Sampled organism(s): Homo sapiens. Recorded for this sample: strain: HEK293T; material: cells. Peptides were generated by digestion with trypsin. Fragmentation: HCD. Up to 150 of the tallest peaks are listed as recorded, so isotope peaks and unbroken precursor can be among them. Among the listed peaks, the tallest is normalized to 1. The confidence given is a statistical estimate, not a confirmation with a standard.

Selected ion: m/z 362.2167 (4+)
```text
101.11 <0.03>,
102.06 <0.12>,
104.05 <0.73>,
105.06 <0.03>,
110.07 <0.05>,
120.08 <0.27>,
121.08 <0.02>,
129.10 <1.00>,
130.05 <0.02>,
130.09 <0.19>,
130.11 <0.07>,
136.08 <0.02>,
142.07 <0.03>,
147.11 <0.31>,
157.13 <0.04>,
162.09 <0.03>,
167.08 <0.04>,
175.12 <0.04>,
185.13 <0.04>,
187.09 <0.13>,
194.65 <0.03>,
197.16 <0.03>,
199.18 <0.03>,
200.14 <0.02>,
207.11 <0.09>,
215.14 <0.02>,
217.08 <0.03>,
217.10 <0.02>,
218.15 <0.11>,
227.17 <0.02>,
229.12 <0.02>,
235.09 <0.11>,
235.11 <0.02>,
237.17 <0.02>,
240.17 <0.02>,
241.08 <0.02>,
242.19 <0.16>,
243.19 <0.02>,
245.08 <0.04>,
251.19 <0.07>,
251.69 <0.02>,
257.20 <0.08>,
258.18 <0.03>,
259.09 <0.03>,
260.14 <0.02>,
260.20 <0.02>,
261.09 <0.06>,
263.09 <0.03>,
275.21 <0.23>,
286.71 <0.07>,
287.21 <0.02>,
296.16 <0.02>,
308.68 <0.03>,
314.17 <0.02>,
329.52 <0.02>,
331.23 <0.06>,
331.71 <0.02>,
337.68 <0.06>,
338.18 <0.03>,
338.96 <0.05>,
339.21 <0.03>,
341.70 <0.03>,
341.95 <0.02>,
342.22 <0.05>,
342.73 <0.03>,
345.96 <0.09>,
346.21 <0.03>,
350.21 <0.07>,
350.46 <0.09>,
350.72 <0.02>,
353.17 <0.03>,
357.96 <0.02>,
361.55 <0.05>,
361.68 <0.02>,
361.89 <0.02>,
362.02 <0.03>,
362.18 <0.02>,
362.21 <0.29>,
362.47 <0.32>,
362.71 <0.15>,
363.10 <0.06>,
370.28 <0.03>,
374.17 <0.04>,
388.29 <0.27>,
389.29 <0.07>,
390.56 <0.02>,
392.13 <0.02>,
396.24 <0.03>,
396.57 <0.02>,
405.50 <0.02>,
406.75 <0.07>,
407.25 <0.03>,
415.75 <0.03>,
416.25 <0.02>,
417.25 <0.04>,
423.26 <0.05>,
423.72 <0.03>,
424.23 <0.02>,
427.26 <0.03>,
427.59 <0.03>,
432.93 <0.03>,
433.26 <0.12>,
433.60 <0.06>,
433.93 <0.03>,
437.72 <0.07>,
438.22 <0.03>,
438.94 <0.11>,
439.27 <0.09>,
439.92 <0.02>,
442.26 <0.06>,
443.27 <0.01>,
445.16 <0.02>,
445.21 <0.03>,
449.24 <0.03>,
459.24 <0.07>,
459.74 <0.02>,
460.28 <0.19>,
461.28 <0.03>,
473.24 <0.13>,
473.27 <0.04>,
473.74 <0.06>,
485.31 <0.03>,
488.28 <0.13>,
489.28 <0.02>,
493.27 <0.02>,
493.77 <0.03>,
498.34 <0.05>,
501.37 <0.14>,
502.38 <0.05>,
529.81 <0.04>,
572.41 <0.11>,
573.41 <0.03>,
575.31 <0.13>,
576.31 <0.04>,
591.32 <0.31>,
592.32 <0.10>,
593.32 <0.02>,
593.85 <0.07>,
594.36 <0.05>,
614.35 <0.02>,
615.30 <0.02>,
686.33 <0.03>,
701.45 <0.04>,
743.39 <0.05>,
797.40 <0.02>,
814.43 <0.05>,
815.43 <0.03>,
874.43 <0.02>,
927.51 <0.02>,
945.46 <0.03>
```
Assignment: MKKLDEEALLKK
Estimated probability: 99%
Precursor error: +3.7 ppm
Matched intensity: 55%
Organism: Homo sapiens
Residues whose order the peaks leave open: none
Labelled peaks: 147.11 is y1+, 275.21 is y2+, 388.29 is y3+, 194.65 is y3++, 501.37 is y4+, 251.19 is y4++, 572.41 is y5+, 286.71 is y5++, 701.45 is y6+, 415.75 is y7++, 473.27 is y8++, 529.81 is y9++, 593.85 is y10++, 396.24 is y10+++, 438.94 is y11+++, 260.14 is b2+, 130.09 is b3+++, 308.68 is b5++, 874.43 is b7+, 437.72 is b7++, 473.24 is b8++, 129.10 is y1-H2O+, 257.20 is y2-H2O+, 258.18 is y2-NH3+, 370.28 is y3-H2O+, 342.22 is y6-H2O++, 406.75 is y7-H2O++, 927.51 is y8-H2O+, 357.96 is parent-NH3++++, 362.21 is parent++++, 296.16 is EAL-H2O internal, 314.17 is EAL internal, 445.16 is DEEA internal, 485.31 is KKLD internal, 101.11 is Imm-K, 102.06 is Imm-E, 104.05 is Imm-M, 105.06 is Imm-M isotope, 130.11 is y1-H2O+ isotope, 251.69 is y4++ isotope, 287.21 is y5++ isotope, 342.73 is y6-H2O++ isotope, 362.47 is parent++++ isotope, 362.71 is parent++++ 2nd isotope, 389.29 is y3+ isotope, 396.57 is y10+++ isotope, 407.25 is y7-H2O++ isotope, 416.25 is y7++ isotope, 438.22 is b7++ isotope, 439.27 is y11+++ isotope, 473.74 is b8++ isotope, 502.38 is y4+ isotope, 573.41 is y5+ isotope, 594.36 is y10++ isotope